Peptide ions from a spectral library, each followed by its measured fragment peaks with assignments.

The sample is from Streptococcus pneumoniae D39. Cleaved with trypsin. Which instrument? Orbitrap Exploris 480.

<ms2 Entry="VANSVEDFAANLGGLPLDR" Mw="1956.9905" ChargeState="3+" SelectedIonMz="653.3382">
<x>169.135 171.113 175.119 183.150 186.088 187.144 200.140 227.399 228.135 239.551 250.646 257.129 285.156 326.174 483.259 488.755 500.283 562.257 600.299 613.374 621.287 670.392 715.333 727.409 727.569 732.378 747.309 817.347 834.372 840.496 845.369 862.385 916.426 933.438 954.535 976.498 1118.507</x>
<ab>479 974 1793 640 937 433 532 1351 737 296 812 366 458 416 941 640 6025 414 421 370 561 2646 874 10000 629 354 392 376 732 1426 444 422 388 977 1221 416 343</ab>
<label>"" "b(2)" "y(1)" "" "int(AN)" "" "int(NL-CO)" "" "int(NL)" "" "y(4)++" "" "b(3)" "int(PLD)" "y(4)-NH3" "" "y(4)" "" "b(6)" "y(5)" "" "y(6)" "b(7)" "y(7)" "" "" "" "" "" "y(8)" "b(8)-NH3" "b(8)" "" "b(9)" "y(9)" "" "b(11)"</label>
</ms2>
Probability: 0.99

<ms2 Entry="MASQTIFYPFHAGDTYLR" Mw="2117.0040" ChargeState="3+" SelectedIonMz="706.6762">
<x>171.112 175.090 203.085 215.138 216.099 217.082 227.388 258.146 261.160 278.619 299.136 316.151 328.151 338.699 369.177 373.173 387.191 458.267 466.734 486.258 552.312 565.311 588.794 591.762 670.327 680.337 724.361 743.859 795.400 827.405 926.472 932.461 1025.539 1079.533 1118.569 1154.587 1176.581 1241.620 1339.653 1486.720</x>
<ab>1564 3030 2151 1643 1023 2225 959 842 786 1155 877 1332 1650 948 1781 883 873 779 2206 1098 1943 939 5122 885 1881 1678 2524 1455 3782 7056 10000 2124 4041 1320 854 922 6880 2766 1637 1284</ab>
<label>"" "a(2)" "b(2)" "int(TI)" "int(SQ)" "int(DT)" "" "" "int(IF)" "" "" "" "" "" "" "" "" "" "y(8)++" "" "y(4)" "" "y(10)++" "" "y(11)++" "" "y(6)" "y(12)++" "y(7)" "" "" "y(8)" "" "y(9)" "" "" "y(10)" "" "y(11)" "y(12)"</label>
</ms2>
Probability: 0.99